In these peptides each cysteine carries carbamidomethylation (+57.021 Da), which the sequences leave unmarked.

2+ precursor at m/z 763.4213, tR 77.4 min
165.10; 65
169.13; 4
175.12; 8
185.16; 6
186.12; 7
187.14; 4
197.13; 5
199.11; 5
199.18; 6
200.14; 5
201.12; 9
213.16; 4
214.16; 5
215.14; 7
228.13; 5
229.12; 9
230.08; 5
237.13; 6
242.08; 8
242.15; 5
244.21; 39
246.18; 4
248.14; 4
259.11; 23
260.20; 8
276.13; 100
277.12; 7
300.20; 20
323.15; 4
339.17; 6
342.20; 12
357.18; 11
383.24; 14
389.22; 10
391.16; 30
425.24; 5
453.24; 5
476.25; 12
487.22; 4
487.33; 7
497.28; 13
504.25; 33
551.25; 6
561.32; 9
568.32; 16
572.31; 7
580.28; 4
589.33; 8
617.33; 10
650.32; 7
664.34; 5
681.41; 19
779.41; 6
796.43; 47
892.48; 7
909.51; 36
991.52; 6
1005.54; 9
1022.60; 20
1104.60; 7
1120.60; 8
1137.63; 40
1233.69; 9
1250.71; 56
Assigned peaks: 246.18 (y2) | 383.24 (y3) | 497.28 (y4) | 568.32 (y5) | 681.41 (y6) | 796.43 (y7) | 909.51 (y8) | 1022.60 (y9) | 1137.63 (y10) | 1250.71 (y11) | 276.13 (b2) | 389.22 (b3) | 504.25 (b4) | 617.33 (b5) | 779.41 (y7-17) | 1120.60 (y10-17) | 1233.69 (y11-17) | 259.11 (b2-17) | 487.22 (b4-17) | 248.14 (a2) | 476.25 (a4) | 589.33 (a5) | 201.12 (int(LD-28)) | 214.16 (int(QL-28)) | 229.12 (int(LD)) | 237.13 (int(HV)) | 242.15 (int(QL)) | 323.15 (int(ANH)) | 342.20 (int(LDL)) | 357.18 (int(QLD))
Peptide: FQLDLIDIANHVK, 0.99
Mods: none
Explained intensity: 62%
Bonds covered: 10 of 12
Source protein: phosphatidylinositol 3-kinase (EHI_095130, C4M4S6)
Position in protein: 776-788
Order not shown by the fragments: F1-Q2, V12-K13

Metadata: The material is from Entamoeba histolytica HM-1:IMSS. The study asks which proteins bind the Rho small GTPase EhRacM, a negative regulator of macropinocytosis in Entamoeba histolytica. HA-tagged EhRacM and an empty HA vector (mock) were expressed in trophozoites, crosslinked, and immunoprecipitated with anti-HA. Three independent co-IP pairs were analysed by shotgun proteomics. Sample details: strain: HM-1:IMSS; material: trophozoites; genotype: empty vector (pEhEx-HA mock); treatment: DSP crosslinking; medium: BIS medium; extract: anti-HA co-immunoprecipitation eluate. The peptides come from proteins digested with trypsin. Instrument for these spectra: Orbitrap Fusion Lumos.